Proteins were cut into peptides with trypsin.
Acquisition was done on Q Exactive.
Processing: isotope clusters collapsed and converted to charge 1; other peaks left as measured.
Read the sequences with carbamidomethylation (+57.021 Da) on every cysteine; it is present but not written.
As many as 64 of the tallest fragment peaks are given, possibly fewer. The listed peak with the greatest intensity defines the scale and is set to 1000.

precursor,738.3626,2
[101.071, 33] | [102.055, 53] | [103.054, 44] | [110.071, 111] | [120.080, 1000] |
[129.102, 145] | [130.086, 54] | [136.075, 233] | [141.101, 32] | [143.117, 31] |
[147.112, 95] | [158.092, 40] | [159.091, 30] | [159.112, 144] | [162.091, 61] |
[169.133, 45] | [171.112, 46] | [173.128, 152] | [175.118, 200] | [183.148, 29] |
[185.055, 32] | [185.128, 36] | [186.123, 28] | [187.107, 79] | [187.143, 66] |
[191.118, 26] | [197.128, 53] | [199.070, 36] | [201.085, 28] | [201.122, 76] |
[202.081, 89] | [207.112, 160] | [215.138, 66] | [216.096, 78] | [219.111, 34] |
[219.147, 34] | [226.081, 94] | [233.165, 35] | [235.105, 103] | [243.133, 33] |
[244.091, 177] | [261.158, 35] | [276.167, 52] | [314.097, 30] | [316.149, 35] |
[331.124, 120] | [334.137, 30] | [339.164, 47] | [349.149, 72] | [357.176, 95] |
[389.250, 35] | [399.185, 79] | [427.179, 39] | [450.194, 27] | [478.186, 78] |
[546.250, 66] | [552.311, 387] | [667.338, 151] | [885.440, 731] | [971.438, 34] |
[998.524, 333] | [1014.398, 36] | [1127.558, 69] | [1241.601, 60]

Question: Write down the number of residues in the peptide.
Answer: The peptide has 12 residues.

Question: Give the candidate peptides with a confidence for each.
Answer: FSNELFADYLTR
How sure: very high

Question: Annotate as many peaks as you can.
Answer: 120.080 immonium F, 885.440 y_7, 552.311 y_4, 998.524 y_8, 136.075 immonium Y, 175.118 y_1, 244.091 internal-NE, 207.112 a_2, 667.338 y_5, 331.124 internal-SNE, 235.105 b_2, 357.176 internal-NEL, 226.081 internal-NE-H2O, 202.081 internal-SN, 478.186 b_4, 216.096 internal-NE-CO, 349.149 b_3, 1127.558 y_9, 187.143 internal-LT-CO, 215.138 internal-LT, 1241.601 y_10, 197.128 internal-LT-H2O, 102.055 immonium E, 276.167 y_2, 339.164 internal-NEL-H2O, 158.092 y_1-NH3, 261.158 internal-LF, 233.165 internal-LF-CO, 389.250 y_3, 219.111 internal-FA, 243.133 internal-EL, 334.137 internal-FAD, 450.194 a_4, 191.118 internal-FA-CO

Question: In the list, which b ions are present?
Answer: b2, b3 and b4.